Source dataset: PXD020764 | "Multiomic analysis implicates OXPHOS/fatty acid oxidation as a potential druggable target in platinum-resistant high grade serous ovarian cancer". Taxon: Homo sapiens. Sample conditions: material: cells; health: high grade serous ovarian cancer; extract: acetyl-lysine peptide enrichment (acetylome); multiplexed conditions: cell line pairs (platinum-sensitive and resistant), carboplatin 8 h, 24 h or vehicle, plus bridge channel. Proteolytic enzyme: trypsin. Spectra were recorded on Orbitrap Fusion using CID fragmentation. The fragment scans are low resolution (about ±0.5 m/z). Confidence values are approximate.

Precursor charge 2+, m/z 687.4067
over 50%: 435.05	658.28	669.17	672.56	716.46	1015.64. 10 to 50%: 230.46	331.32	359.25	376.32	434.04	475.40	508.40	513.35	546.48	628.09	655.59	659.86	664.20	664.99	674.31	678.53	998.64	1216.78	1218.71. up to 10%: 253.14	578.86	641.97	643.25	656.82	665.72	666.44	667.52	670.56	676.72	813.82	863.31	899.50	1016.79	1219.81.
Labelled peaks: a1 at 331.32 | b1 at 359.25 | y1 at 376.32 | y2 at 475.40 | y7++ at 508.40 | y3 at 546.48 | b4 at 658.28 | precursor-H2O++ at 678.53 | y4 at 716.46 | b6 at 899.50 | b7 or y7-NH3 at 998.64 | y7 at 1015.64 | y7 isotope at 1016.79
First choice: (+229.16)-EPSDK(+42.01)AVK(+229.16)
Reliability: 98%
Runners-up: none
Formula: C55[13C]8H106N12[15N]2O19; Calculated monoisotopic mass: 1372.7968 Da; Precursor error: +1.5 ppm; Explained intensity: 41%; Bond coverage: 5 of 7; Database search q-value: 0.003; Stretches of unproven order: P2-D4